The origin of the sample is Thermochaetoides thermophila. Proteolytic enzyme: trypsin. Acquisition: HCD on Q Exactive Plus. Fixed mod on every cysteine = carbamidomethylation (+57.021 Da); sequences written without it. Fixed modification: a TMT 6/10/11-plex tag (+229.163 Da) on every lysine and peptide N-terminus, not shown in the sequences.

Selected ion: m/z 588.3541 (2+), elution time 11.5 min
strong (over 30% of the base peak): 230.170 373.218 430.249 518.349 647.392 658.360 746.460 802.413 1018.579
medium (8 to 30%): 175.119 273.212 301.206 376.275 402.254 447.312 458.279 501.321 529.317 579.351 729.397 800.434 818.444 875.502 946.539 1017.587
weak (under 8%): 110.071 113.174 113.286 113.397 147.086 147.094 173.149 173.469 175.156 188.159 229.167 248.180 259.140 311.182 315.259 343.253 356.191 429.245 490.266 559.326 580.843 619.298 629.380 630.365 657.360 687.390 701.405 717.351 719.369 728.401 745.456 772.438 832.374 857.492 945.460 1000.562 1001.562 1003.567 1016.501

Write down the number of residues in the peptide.
Residues: 7.

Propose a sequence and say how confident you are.
AEVEAAK
Chance of being right: 99%

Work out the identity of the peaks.
230.170 = tag ion; 273.212 = a1; 301.206 = b1; 376.275 = y1; 402.254 = a2; 429.245 = y6-H2O(2+); 430.249 = b2; 447.312 = y2; 501.321 = a3; 518.349 = y3; 529.317 = b3; 579.351 = parent-H2O(2+); 629.380 = y4-H2O; 630.365 = y4-NH3; 647.392 = y4; 658.360 = b4; 701.405 = a5; 729.397 = b5; 746.460 = y5; 772.438 = a6; 800.434 = b6; 857.492 = y6-H2O; 875.502 = y6
Probably mixed in: LDTQDPTR, charge 2, m/z 587.82; its peaks: 175.119 = y1; 373.218 = y3; 458.279 = b2; 559.326 = b3; 687.390 = b4; 717.351 = y6; 802.413 = b5; 832.374 = y7